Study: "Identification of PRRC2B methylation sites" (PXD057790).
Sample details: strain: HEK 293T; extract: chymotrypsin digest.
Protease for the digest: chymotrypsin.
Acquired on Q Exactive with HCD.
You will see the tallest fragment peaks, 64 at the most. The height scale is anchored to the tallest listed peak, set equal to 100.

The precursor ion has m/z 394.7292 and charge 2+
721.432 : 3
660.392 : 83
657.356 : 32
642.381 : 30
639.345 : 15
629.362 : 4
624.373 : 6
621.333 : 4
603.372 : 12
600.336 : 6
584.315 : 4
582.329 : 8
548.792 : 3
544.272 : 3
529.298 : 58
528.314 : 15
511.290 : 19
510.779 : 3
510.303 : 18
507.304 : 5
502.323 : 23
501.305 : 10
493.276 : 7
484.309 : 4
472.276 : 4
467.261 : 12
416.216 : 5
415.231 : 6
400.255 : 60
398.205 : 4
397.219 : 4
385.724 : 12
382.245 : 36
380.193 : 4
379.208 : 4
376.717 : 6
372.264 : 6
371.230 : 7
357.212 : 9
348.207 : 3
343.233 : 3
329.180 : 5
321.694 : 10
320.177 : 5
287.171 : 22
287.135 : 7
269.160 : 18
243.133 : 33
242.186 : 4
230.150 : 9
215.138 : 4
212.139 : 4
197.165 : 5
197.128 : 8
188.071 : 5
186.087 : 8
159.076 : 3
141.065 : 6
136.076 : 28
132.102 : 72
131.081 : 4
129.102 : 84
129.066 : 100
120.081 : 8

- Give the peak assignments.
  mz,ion
129.066,b2
131.081,int. GT-CO
132.102,y1
141.065,int. GT-H2O
159.076,int. GT
186.087,b3
212.139,int. TK-H2O
230.150,int. TK
242.186,int. KL
243.133,y2-H2O
269.160,int. GTK-H2O
287.135,b4
287.171,int. GTK
320.177,b7-H2O++
321.694,y6-H2O++
329.180,b7++
343.233,int. TKL
357.212,y7-H2O++
371.230,int. KLE
385.724,parent-H2O++
397.219,b5-H2O
398.205,b5-NH3
400.255,int. GTKL
415.231,b5
472.276,int. TKLE
484.309,y4-H2O
502.323,y4
510.303,b6-H2O
511.290,b6-NH3
528.314,b6
603.372,y5
629.362,a7
639.345,b7-H2O
642.381,y6-H2O
657.356,b7
660.392,y6

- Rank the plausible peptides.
  GAGTKLEL
ID confidence: confident

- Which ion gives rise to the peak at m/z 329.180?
  For m/z 329.180, the assignment is b7++: the first 7 residues (GAGTKLE), charge 2+.

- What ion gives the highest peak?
  Peak at m/z 129.066, assigned b2: the first 2 residues (GA), charge 1+.

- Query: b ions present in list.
  b2, b3, b4, b5, b6 and b7.

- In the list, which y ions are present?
  y1, y4, y5 and y6.